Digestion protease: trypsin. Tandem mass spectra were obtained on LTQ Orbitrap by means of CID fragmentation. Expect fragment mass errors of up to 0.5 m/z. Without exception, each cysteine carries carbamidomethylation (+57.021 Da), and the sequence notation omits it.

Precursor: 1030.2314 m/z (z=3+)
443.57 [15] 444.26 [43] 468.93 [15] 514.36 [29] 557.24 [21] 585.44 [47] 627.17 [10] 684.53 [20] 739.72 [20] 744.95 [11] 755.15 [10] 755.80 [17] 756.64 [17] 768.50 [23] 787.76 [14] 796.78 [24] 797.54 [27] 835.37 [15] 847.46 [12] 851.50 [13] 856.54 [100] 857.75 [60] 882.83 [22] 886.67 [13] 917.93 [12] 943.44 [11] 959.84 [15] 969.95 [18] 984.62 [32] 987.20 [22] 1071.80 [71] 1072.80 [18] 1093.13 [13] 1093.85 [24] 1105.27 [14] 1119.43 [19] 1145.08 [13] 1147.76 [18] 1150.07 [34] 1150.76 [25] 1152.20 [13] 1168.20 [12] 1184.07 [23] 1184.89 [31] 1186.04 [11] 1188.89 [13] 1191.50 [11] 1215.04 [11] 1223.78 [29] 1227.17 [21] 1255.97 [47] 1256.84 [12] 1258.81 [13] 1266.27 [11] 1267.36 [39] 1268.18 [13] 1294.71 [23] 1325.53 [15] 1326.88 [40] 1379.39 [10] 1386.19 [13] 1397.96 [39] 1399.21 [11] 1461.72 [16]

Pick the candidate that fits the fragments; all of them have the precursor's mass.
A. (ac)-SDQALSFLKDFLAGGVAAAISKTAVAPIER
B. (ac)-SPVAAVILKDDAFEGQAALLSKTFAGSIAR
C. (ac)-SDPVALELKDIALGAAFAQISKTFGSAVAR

Which one? A, (ac)-SDQALSFLKDFLAGGVAAAISKTAVAPIER. Matched b and y ions: 22 for A, 3 for B and 6 for C.

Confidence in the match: confident, 99%
Fragment ions: 514.36 (y_4), 585.44 (y_5), 684.53 (y_6), 856.54 (y_8), 984.62 (y_9), 1071.80 (y_10), 1184.89 (y_11), 1255.97 (y_12), 1326.88 (y_13), 1397.96 (y_14), 1093.13 (y_22^2), 1150.07 (y_23^2), 444.26 (b_4), 557.24 (b_5), 1147.76 (b_10), 1294.71 (b_11), 768.50 (b_14^2 or y_16-18^2), 1072.80 (y_10 isotope), 1186.04 (y_11 isotope), 1256.84 (y_12 isotope)